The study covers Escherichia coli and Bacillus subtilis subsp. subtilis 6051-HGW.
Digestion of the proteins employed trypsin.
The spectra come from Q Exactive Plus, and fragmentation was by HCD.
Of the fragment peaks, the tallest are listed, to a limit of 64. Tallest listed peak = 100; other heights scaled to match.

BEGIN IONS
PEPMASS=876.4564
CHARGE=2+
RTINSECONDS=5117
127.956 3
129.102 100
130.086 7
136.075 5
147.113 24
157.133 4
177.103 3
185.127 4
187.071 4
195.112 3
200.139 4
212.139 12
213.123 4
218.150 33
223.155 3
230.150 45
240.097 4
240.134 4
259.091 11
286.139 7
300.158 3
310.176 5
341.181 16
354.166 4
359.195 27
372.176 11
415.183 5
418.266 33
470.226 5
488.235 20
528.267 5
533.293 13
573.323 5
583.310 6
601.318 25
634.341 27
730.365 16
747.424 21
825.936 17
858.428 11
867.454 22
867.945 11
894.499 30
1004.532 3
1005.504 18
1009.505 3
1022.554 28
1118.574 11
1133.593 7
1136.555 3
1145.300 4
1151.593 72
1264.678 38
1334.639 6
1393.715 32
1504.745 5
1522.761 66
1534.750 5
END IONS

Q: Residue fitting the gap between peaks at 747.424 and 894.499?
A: A difference of 147.075 is observed; it matches phenylalanine (F), residue mass 147.068.

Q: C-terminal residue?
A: Lysine, i.e. K.

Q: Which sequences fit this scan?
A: TKEEIEQFLTDSLAK, probability 0.99

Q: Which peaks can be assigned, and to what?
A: 147.113 is y1 +K | 218.150 is y2 +A | 418.266 is y4 +SL | 533.293 is y5 +D | 634.341 is y6 +T | 747.424 is y7 +L | 894.499 is y8 +F | 1022.554 is y9 +Q | 1151.593 is y10 +E | 1264.678 is y11 +I | 1393.715 is y12 +E | 1522.761 is y13 +E | 825.936 is y14(2+) +K | 230.150 is b2 +TK | 359.195 is b3 +E | 488.235 is b4 +E | 601.318 is b5 +I | 730.365 is b6 +E | 858.428 is b7 +Q | 1118.574 is b9 +FL | 1334.639 is b11 +TD | 1534.750 is b13 +SL | 129.102 is y1-H2O | 130.086 is y1-NH3 | 200.139 is y2-H2O | 1004.532 is y9-H2O | 1133.593 is y10-H2O | 1504.745 is y13-H2O | 212.139 is b2-H2O | 213.123 is b2-NH3 | 341.181 is b3-H2O | 470.226 is b4-H2O | 583.310 is b5-H2O | 573.323 is a5 | 867.454 is precursor-H2O(2+) | 867.945 is precursor-NH3(2+) | 157.133 is LA-CO internal | 185.127 is LA internal | 259.091 is EE internal | 354.166 is EEI-H2O internal | 372.176 is EEI internal

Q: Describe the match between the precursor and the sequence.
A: Calculated m/z: 876.4567; error: -0.4 ppm.

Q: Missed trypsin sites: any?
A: Cleavage was missed after K2, for a total of 1.